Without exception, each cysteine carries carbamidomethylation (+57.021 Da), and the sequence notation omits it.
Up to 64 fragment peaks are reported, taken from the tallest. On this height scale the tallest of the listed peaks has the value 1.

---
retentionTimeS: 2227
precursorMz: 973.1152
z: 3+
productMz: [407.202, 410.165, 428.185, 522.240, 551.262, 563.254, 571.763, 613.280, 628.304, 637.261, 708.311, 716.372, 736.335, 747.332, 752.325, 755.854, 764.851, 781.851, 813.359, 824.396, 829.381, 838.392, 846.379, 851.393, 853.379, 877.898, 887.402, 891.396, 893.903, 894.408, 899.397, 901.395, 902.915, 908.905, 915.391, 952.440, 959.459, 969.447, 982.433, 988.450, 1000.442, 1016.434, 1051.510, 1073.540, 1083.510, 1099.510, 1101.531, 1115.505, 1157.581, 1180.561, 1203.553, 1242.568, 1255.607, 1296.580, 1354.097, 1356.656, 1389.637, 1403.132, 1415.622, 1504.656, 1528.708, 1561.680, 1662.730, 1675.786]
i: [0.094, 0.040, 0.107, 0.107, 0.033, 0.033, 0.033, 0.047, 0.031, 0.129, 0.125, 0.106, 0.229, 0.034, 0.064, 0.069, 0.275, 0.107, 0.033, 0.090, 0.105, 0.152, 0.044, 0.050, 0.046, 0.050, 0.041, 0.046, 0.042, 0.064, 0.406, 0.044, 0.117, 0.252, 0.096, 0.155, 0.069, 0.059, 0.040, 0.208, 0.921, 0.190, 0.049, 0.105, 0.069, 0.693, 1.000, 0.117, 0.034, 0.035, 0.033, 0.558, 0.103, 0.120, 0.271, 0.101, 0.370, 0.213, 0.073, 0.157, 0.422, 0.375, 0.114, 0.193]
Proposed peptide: LPDSFRPSSNPGTGDFE[Methyl]VTYVDDTMR - good, 90%
Mods: methylation on E17; Chemical formula: C126H189N33O45S; Theoretical neutral mass: 2916.3236 Da; Precursor mass error: +0.1 ppm; Intensity explained: 77%; Backbone bonds with an ion: 16 of 25; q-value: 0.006; Residues the ladder does not order: L1-P2, S4-R6, P7-N10, P11-G12, T24-R26
Identified fragments: 407.20 y3, 522.24 y4, 637.26 y5, 736.34 y6, 899.40 y7, 1000.44 y8, 1099.51 y9, 1242.57 y10, 1389.64 y11, 1504.66 y12, 1561.68 y13, 1662.73 y14, 908.91 y16²⁺, 1296.58 y23²⁺, 1354.10 y24²⁺, 716.37 b6, 1101.53 b10, 551.26 b10²⁺, 1255.61 b12, 628.30 b12²⁺, 1356.66 b13, 1528.71 b15, 764.85 b15²⁺, 1675.79 b16, 838.39 b16²⁺, 959.46 b18²⁺, 982.43 y8-H2O, 613.28 y10-NH3²⁺, 1083.51 b10-H2O, 1180.56 b11-H2O, 755.85 b15-H2O²⁺, 829.38 b16-H2O²⁺, 901.40 b17-NH3²⁺, 1073.54 a10

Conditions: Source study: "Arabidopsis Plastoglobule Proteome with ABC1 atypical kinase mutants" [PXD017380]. The sample was obtained from Arabidopsis thaliana. Proteins were digested with trypsin. The data come from Q Exactive.